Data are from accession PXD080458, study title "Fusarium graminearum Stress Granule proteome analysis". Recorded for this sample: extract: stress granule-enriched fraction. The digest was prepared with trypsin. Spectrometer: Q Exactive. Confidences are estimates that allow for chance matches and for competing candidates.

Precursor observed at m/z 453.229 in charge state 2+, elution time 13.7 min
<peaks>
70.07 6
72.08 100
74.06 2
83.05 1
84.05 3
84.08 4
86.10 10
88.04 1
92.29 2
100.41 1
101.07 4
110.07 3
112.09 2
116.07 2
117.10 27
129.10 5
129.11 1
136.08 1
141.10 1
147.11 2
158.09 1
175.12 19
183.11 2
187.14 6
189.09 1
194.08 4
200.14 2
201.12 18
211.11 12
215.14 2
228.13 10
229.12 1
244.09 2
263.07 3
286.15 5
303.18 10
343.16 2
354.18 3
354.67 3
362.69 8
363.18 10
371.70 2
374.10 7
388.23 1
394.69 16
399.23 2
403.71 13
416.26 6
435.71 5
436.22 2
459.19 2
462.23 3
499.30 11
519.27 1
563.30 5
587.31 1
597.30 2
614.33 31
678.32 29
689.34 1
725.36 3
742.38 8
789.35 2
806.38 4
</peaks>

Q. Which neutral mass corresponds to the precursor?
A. 904.443 Da, where the mass equals 2 times (m/z − 1.00728).

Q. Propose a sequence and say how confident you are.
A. VQDM[+15.9949]IQR
Match probability: 99%

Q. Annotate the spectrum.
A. immonium V (72.08); immonium Q-NH3 (84.05); immonium L/I (86.10); immonium D (88.04); immonium Q (101.07); immonium R-NH3 (112.09); y1-NH3 (158.09); y1 (175.12); a2 (200.14); b2-NH3 (211.11); b2 (228.13); internal-QD (244.09); internal-DM[+15.9949] (263.07); y2-NH3 (286.15); y2 (303.18); b3 (343.16); y6-H2O 2+ (394.69); y3-NH3 (399.23); y3 (416.26); y4-CH4SO (499.30); y4 (563.30); y5-CH4SO (614.33); y5 (678.32); y6-CH4SO (742.38); y6-NH3 (789.35); y6 (806.38)